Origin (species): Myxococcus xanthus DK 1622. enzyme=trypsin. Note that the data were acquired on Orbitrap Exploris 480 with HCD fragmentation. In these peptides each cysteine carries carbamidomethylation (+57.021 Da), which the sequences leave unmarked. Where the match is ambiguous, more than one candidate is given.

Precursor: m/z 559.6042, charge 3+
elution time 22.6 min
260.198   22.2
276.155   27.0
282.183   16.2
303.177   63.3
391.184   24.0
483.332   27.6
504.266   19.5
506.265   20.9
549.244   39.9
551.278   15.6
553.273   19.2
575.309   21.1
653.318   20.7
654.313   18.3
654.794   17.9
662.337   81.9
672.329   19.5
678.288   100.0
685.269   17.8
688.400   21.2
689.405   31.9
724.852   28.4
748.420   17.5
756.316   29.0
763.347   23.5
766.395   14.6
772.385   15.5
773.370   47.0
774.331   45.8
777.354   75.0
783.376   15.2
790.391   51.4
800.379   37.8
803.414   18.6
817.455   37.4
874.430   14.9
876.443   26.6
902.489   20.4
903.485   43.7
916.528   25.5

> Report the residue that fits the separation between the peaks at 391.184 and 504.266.
They sit 113.082 apart, and that matches leucine or isoleucine (L/I) (residue mass 113.084).

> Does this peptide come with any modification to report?
No modification to report.

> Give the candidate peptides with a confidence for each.
QGVSDDTALQSALDEK
How sure: firm

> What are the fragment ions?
[(276.155, "y2"), (391.184, "y3"), (504.266, "y4"), (575.309, "y5"), (662.337, "y6"), (790.391, "y7"), (903.485, "y8"), (653.318, "y12++"), (774.331, "b8"), (772.385, "y7-H2O"), (773.370, "y7-NH3"), (685.269, "b7-H2O"), (756.316, "b8-H2O")]

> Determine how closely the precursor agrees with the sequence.
m/z (calc) = 559.6040; error = +0.4 ppm.

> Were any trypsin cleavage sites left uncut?
No, none.

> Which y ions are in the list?
y2, y3, y4, y5, y6, y7, y8 and y12.

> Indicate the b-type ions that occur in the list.
b8.